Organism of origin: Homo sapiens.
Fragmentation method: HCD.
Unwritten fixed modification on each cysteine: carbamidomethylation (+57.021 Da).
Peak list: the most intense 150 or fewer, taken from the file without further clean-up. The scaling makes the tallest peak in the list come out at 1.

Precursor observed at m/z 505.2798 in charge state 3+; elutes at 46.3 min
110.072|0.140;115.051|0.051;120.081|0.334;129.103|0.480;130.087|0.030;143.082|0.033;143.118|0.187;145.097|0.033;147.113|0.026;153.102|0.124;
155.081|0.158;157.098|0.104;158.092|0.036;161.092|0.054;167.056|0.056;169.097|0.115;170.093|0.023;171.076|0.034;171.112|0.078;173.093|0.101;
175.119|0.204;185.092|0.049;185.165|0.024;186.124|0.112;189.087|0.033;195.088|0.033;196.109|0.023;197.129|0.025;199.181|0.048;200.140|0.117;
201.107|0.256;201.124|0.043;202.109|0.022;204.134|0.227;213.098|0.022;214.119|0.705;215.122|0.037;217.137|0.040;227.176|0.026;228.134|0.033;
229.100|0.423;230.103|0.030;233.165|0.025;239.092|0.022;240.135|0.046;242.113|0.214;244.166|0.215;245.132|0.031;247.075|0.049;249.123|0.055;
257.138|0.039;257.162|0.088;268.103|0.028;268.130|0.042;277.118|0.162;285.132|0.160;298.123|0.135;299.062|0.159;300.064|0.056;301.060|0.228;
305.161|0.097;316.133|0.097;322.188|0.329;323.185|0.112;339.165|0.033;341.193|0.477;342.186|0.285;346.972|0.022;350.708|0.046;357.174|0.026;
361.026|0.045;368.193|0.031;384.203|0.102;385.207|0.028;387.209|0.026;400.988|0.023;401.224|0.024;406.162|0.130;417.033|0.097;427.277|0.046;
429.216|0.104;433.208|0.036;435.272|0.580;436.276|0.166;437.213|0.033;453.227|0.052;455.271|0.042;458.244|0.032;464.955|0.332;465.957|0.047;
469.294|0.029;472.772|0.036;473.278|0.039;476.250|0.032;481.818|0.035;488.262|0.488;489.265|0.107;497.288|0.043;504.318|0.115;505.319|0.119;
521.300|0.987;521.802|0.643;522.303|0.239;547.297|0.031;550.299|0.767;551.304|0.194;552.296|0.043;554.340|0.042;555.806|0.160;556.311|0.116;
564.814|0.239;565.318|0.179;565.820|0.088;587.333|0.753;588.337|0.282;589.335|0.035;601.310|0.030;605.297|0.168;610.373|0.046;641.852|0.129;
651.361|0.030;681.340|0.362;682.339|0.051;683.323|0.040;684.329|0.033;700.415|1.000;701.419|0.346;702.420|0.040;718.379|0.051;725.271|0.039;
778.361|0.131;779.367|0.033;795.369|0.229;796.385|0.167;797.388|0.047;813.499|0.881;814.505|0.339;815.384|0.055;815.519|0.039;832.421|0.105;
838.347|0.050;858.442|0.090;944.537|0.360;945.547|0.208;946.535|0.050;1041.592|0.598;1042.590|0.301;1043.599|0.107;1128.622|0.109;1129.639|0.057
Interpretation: GGVATSPMLIVFHGK, probability 0.99
Formula: C69H112N18O18S | Precursor error: +3.5 ppm | Explained intensity: 66% | From protein: Glycosyltransferase 8 domain-containing protein 2 (GLT8D2, Q9H1C3) | Organism: Homo sapiens | Measured neutral mass: 1512.818 Da
Ions assigned:
* 110.072 = imm(H)
* 115.051 = b2
* 120.081 = imm(F)
* 129.103 = y1-H2O
* 130.087 = y1-NH3
* 143.118 = internal-VA-CO
* 145.097 = internal-AT-CO
* 147.113 = y1
* 155.081 = internal-AT-H2O
* 157.098 = internal-GV
* 161.092 = internal-TS-CO
* 171.076 = internal-TS-H2O
* 171.112 = internal-VA
* 173.093 = internal-AT
* 185.092 = internal-SP
* 186.124 = a3
* 189.087 = internal-TS
* 195.088 = internal-HG
* 196.109 = b3-H2O
* 199.181 = internal-LI-CO
* 201.107 = internal-PM-CO
* 202.109 = internal-PM-CO iso1
* 204.134 = y2
* 214.119 = b3
* 215.122 = b3 iso1
* 217.137 = internal-ML-CO
* 227.176 = internal-LI
* 228.134 = internal-GVA
* 229.100 = internal-PM
* 230.103 = internal-PM iso1
* 245.132 = internal-ML
* 257.138 = internal-FH-CO
* 285.132 = internal-FH
* 298.123 = internal-SPM-H2O
* 316.133 = internal-SPM
* 323.185 = y3-H2O
* 341.193 = y3
* 342.186 = internal-PML
* 350.708 = y6 2+
* 368.193 = b5-H2O
* 384.203 = internal-VFH
* 385.207 = internal-VFH iso1
* 429.216 = internal-SPML
* 455.271 = internal-PMLI
* 472.772 = y8 2+
* 473.278 = y8 2+ iso1
* 488.262 = y4
* 489.265 = y4 iso1
* 497.288 = internal-IVFH
* 521.300 = y9 2+
* 521.802 = y9 2+ iso1
* 522.303 = y9 2+ iso2
* 554.340 = internal-PMLIV
* 555.806 = y10-H2O 2+
* 556.311 = y10-H2O 2+ iso1
* 564.814 = y10 2+
* 565.318 = y10 2+ iso1
* 565.820 = y10 2+ iso2
* 587.333 = y5
* 588.337 = y5 iso1
* 589.335 = y5 iso2
* 641.852 = y12-H2O 2+
* 683.323 = b8-H2O
* 684.329 = b8-H2O iso1
* 700.415 = y6
* 701.419 = y6 iso1
* 702.420 = y6 iso2
* 813.499 = y7
* 814.505 = y7 iso1
* 944.537 = y8
* 945.547 = y8 iso1
* 1041.592 = y9
* 1042.590 = y9 iso1
* 1043.599 = y9 iso2
* 1128.622 = y10